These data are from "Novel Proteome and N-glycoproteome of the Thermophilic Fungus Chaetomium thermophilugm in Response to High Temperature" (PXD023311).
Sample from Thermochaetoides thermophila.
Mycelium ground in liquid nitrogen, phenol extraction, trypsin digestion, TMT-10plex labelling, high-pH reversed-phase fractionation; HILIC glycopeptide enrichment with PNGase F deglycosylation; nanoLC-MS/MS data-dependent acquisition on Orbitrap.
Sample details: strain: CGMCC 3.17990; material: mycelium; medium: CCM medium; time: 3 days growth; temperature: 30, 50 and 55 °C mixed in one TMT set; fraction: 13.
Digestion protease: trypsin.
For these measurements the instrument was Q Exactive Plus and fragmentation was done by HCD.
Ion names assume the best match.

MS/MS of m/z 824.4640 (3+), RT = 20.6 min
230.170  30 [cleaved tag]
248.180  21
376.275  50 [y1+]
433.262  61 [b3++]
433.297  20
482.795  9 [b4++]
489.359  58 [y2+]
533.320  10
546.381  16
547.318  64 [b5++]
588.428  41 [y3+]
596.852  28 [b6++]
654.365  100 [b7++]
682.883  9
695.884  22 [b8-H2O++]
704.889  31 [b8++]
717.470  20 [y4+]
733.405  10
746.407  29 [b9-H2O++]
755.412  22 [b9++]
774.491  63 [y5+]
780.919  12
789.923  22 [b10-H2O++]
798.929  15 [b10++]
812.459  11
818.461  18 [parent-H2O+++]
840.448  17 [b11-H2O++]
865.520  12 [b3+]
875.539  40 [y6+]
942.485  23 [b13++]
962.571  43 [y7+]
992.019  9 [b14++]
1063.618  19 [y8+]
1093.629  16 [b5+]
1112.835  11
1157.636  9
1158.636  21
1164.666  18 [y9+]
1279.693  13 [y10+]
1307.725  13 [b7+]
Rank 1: [TMT6plex]-K[TMT6plex]YDVEVDTTSTGEVLK[TMT6plex] (99%)
Modifications: a TMT 6/10/11-plex tag on the N-terminus, a TMT 6/10/11-plex tag on K1 and a TMT 6/10/11-plex tag on K16
Molecular formula: C101[13C]12H186N21[15N]3O36
Theoretical neutral mass: 2470.3775 Da
Share of listed intensity explained: 86%
Backbone bonds with an ion: 13 of 15
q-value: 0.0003
Protein's organism: Chaetomium thermophilum